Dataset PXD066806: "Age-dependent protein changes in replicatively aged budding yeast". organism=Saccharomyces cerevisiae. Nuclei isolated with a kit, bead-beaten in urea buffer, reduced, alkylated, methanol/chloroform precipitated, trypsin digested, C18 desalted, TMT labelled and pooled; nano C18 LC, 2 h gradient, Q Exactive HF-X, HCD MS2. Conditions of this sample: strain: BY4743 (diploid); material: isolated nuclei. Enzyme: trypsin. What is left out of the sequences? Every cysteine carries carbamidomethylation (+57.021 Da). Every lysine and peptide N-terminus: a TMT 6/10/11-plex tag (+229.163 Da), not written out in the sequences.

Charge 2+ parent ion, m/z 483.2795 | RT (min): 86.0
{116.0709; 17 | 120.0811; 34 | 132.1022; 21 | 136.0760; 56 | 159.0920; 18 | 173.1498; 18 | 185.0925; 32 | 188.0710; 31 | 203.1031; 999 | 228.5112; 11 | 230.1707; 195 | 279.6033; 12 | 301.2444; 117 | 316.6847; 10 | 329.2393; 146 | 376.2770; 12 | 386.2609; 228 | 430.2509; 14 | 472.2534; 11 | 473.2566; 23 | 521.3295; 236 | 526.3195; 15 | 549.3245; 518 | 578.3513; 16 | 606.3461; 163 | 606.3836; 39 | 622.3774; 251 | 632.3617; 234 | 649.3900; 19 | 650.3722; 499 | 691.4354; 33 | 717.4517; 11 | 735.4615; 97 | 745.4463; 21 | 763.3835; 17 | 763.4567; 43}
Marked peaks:
136.0760	imm Y
185.0925	y2-H2O
203.1031	y2
230.1707	cleaved tag
301.2444	a1
329.2393	b1
386.2609	b2
521.3295	a3
549.3245	b3
622.3774	a4
632.3617	b4-H2O
650.3722	b4
735.4615	a5
745.4463	b5-H2O
763.4567	b5
Assignment: VGYTLPS, probability 0.95
Modified residues: only the fixed ones
Chemical formula: C42[13C]4H73N8[15N]O13
Theoretical neutral mass: 964.5432 Da
Mass error: +1.3 ppm
Matched intensity: 87%
Bonds covered: 5 of 6
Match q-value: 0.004
Precursor neutral mass: 964.544 Da
Peptide ends: one end was not made by the enzyme
Order not fixed by the main ion series: P6-S7